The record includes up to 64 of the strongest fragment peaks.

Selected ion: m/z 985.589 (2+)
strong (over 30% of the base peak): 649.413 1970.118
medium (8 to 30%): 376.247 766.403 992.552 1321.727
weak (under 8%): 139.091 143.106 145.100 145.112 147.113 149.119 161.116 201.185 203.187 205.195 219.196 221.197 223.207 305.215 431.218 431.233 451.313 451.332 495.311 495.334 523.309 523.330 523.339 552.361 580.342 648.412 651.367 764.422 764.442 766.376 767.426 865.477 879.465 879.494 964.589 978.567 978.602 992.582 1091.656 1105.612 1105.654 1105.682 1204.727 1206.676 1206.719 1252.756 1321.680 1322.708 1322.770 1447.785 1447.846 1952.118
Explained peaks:
y1 451.31
y2 552.36
y3 649.41
y4 764.44
y5 865.48
y6 978.57
y7 1091.66
y8 1204.73
y11 1447.85
b1 376.25
b2 523.31
b3 580.34
b4 651.37
b5 766.40
b6 879.49
b7 992.58
b8 1105.65
b9 1206.72
b10 1321.73
Assignment: (itraq8)-AFGADLILTDPTK(itraq8) (confidence 0.99)
Backbone bonds with an ion: 12 of 12; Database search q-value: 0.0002; Residues whose order the peaks leave open: none

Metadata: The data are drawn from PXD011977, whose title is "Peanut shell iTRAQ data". The biological source of the sample is Arachis hypogaea. Enzyme used for proteolysis: trypsin. MS instrument: TripleTOF 5600.